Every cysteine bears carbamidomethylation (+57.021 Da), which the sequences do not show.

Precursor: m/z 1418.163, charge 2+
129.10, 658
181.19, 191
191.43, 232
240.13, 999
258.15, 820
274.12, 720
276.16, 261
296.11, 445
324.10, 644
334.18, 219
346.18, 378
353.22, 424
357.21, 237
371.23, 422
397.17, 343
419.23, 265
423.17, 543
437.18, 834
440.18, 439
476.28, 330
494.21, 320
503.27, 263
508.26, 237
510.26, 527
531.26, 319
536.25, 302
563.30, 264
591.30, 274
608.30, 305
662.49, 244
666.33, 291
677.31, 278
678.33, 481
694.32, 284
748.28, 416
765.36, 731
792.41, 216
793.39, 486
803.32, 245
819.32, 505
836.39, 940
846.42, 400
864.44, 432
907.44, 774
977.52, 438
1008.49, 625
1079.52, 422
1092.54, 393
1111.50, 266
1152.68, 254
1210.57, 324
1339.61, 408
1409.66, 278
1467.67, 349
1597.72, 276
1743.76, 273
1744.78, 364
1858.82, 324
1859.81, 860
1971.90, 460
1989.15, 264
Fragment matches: 276.16 [y2+], 476.28 [y4+], 563.30 [y5+], 1858.82 [y17+], 1971.90 [y18+], 258.15 [b2+], 371.23 [b3+], 531.26 [b4+], 694.32 [b5+], 793.39 [b6+], 864.44 [b7+], 977.52 [b8+], 1092.54 [b9+], 129.10 [y1-H2O+], 240.13 [b2-H2O+], 353.22 [b3-H2O+], 677.31 [b5-NH3+], 846.42 [b7-H2O+], 666.33 [a5+], 1409.66 [precursor-NH3++], 334.18 [internal YVA], 423.17 [internal CYV], 437.18 [internal LCY], 494.21 [internal CYVA], 536.25 [internal LCYV]
First choice: EKLCYVALDFEQEMATVASSSSLEK (prob. 0.90)
Calculated monoisotopic mass: 2834.3354 Da
Share of listed intensity explained: 42%
Cleavages seen: 11 of 24
Taxon: Homo sapiens

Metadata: The sample is from Homo sapiens. Peptides were generated by digestion with trypsin. Fragmentation technique: HCD.